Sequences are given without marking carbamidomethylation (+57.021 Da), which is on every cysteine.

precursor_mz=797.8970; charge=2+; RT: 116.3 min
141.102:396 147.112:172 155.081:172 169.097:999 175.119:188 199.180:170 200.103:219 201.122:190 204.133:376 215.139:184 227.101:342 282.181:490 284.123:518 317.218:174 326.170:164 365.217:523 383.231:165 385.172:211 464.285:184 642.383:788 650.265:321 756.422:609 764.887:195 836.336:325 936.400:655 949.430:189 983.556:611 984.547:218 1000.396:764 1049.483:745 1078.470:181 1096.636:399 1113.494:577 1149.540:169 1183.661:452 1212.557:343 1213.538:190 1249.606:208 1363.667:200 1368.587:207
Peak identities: y1 +R at 175.12 | y8 at 1000.40 | y9 +L at 1113.49 | y10 +V at 1212.56 | b2 +PA at 169.10 | b3 +L at 282.18 | b4 +T at 383.23 | y8-CH4SO at 936.40 | y9-CH4SO at 1049.48 | y11-CH4SO at 1249.61 | b4-H2O at 365.22 | b5-H2O at 464.29 | a2 at 141.10
Matches:
1. PALTVLSEDEM[Oxidation]AFR (prob. 0.90)
Modified residues: oxidation on M11; Molecular formula: C69H111N17O24S; Share of listed intensity explained: 44%; Bond coverage: 6 of 13; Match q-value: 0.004; From protein: Short/branched chain specific acyl-CoA dehydrogenase, mitochondrial (Bd1973, Q6MLN4); Neutral mass: 1593.779 Da

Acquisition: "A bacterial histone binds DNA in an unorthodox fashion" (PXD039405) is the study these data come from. Experimental condition: organism: Bdellovibrio bacteriovorus; material: cells; extract: whole cell extract; method: Q Exactive, HCD, 120 min gradient. Digestion enzyme: trypsin. Ion dissociation was performed by HCD.